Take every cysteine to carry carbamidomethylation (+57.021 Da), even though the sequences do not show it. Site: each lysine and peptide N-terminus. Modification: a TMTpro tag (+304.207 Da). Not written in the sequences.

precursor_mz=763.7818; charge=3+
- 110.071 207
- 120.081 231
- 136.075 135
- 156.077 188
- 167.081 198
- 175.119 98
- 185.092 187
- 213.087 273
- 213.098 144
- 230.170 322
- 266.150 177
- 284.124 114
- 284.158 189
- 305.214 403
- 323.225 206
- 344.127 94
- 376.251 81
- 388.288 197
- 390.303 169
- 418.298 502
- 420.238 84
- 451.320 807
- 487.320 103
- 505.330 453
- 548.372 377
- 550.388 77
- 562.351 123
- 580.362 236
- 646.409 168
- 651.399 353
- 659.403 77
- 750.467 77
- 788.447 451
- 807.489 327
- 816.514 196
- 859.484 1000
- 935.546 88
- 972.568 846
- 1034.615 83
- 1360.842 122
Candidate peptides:
  LSPGEALPSVVQGVAEK 0.99
Mods: only the fixed ones
Intensity explained: 69%
Bond coverage: 13 of 16
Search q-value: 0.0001
Neutral mass: 2288.324 Da
Residues whose order the peaks leave open: P3-G4, P8-V10
Marked peaks: 167.081: int. SP-H2O | 185.092: int. SP | 266.150: int. PSV-H2O | 284.124: int. PGE | 284.158: int. PSV | 305.214: intact tag | 390.303: a1 | 418.298: b1 | 451.320: y1 | 487.320: b2-H2O | 505.330: b2 | 562.351: y2-H2O | 580.362: y2 | 651.399: y3 | 659.403: b4 | 750.467: y4 | 788.447: b5 | 807.489: y5 | 859.484: b6 | 935.546: y6 | 972.568: b7 | 1034.615: y7

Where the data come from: The sample is from Mus musculus. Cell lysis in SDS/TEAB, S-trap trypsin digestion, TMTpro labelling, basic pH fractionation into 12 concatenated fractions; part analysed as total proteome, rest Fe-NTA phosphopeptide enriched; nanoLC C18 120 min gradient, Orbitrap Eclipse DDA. Sample details: material: chondrocytes; extract: total protein (unenriched); fraction: 08. enzyme=trypsin.